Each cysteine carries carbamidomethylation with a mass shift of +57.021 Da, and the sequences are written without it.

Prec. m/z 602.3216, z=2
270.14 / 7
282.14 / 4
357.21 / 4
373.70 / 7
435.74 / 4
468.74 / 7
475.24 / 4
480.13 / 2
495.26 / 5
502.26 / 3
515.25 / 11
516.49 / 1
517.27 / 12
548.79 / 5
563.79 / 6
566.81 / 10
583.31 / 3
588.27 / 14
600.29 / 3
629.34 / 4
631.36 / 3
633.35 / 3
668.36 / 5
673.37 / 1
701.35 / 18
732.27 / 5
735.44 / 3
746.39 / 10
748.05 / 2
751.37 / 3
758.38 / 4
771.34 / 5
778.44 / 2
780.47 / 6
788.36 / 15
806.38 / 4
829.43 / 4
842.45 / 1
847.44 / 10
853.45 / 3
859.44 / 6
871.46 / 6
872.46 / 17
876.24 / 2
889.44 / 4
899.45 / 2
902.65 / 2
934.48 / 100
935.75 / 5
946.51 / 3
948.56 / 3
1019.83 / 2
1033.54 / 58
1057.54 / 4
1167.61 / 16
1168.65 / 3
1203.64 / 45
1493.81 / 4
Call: AVVSTYHLWK
Confidence in the match: high, 99%
Also possible: none close
Modifications: none; Molecular formula: C58H86N14O14; Calculated monoisotopic mass: 1202.6448 Da; Precursor error: -13.4 ppm; Bond coverage: 8 of 9; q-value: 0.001; Protein: Phospholipid-transporting ATPase (PDIGIT_LOCUS1489, A0A9W4U3B6); Measured neutral mass: 1202.629 Da; Stretches of unproven order: Y6-H7
Labelled peaks:
746.39  y5+
373.70  y5++
847.44  y6+
934.48  y7+
1033.54  y8+
517.27  y8++
566.81  y9++
357.21  b4+
758.38  b7+
871.46  b8+
1057.54  b9+
829.43  y6-H2O+
853.45  b8-H2O+
600.29  YHLW internal

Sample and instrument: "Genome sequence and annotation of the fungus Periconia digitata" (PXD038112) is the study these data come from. The origin of the sample is Periconia digitata. Proteomic data were generated to support genome annotation of the fungus Periconia digitata, grown in several liquid media. Mycelium proteins were extracted sequentially with different buffers and analysed by LC-MS/MS. The sample: strain: Y3 (CNCM I-4278); material: mycelium. The proteins were cleaved with trypsin. MS instrument: timsTOF Pro.